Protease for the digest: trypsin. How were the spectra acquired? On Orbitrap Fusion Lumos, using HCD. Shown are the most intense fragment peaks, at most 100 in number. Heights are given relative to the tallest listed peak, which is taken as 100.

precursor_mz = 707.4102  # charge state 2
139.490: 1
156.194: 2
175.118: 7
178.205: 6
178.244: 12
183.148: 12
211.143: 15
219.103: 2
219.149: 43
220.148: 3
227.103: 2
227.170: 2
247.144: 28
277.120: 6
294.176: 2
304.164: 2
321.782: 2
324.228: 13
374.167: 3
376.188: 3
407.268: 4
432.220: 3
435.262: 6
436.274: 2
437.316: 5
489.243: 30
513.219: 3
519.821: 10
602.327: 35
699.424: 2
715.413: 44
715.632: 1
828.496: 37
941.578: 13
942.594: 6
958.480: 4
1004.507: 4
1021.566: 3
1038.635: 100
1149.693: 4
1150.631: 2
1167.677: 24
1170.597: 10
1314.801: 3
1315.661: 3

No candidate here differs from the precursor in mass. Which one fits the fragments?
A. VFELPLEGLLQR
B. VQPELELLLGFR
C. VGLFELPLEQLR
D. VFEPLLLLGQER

It is D, VFEPLLLLGQER.

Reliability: confident, 99%
Labelled peaks: 175.118 [y1], 183.148 [int PL-CO], 211.143 [int PL], 219.149 [a2], 227.103 [int EP], 247.144 [b2], 277.120 [int FE], 304.164 [y2], 324.228 [int PLL], 376.188 [b3], 432.220 [y3], 437.316 [int PLLL], 489.243 [y4], 519.821 [y9(2+)], 602.327 [y5], 715.413 [y6], 828.496 [y7], 941.578 [y8], 1038.635 [y9], 1167.677 [y10]